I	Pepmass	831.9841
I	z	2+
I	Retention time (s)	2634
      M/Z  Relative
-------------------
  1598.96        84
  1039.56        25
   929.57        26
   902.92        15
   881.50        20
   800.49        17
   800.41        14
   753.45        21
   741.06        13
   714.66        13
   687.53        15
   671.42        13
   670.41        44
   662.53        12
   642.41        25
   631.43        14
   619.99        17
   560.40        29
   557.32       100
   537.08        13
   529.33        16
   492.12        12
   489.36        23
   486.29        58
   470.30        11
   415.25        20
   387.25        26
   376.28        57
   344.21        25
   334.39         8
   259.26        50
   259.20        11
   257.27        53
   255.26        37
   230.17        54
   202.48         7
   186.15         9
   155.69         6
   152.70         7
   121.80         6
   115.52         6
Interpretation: [+229.1629]-GGAAAIM[+15.9949]QSAALK[+229.1629]
Chance of being right: 0.99
Also possible: n/a
PTMs: a TMT 6/10/11-plex tag on the N-terminus, oxidation on M7 and a TMT 6/10/11-plex tag on K13 | Mass error: -0.2 ppm | Matched intensity: 55% | Taxon: Pisum sativum
Assigned peaks: tag ion (230.17), a1 (259.20), b2 (344.21), y1 (376.28), a3 (387.25), b3 (415.25), b4 (486.29), y2 (489.36), a5 (529.33), b5 (557.32), y3 (560.40), y4 (631.43), a6 (642.41), b6 (670.41), b7-CH4SO (753.45), b8-CH4SO (881.50), b10-CH4SO (1039.56)

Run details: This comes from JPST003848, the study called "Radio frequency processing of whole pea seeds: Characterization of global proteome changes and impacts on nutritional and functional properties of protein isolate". The sample originates from Lathyrus oleraceus subsp. oleraceus. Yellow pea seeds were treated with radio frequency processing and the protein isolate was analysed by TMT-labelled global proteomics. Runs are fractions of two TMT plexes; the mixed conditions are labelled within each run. Conditions of this sample: material: seed protein isolate. The sample was digested using trypsin. Instrument: Q Exactive.